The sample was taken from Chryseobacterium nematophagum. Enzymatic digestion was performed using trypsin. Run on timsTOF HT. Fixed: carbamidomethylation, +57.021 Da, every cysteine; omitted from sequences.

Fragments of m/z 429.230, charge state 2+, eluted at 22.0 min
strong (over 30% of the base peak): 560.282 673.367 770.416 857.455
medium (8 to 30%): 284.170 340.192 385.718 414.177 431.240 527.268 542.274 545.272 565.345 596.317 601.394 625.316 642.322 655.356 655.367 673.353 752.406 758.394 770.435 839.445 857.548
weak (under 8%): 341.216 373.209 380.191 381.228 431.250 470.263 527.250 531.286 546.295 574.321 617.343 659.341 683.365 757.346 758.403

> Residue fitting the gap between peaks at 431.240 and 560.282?
The spacing of 129.042 matches glutamate (E), whose residue mass is 129.043.

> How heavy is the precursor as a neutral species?
A neutral mass of 856.445 Da follows from (m/z − 1.00728) × 2.

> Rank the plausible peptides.
SPIEFHK (0.99)

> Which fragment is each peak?
284.170 [y2]; 431.240 [y3]; 560.282 [y4]; 673.367 [y5]; 770.416 [y6]; 385.718 [y6++]; 542.274 [y4-H2O]; 655.356 [y5-H2O]; 752.406 [y6-H2O]; 857.455 [precursor]; 414.177 [int EFH]

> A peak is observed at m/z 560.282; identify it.
m/z 560.282 is identified as y4, representing the last 4 residues (EFHK), charge 1+.

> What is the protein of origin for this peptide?
MBL fold metallo-hydrolase (D1632_01375, A0A3M7LD35), residues 279 to 285 (not unique: other genes encoding it, 1).

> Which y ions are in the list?
y2, y3, y4, y5 and y6.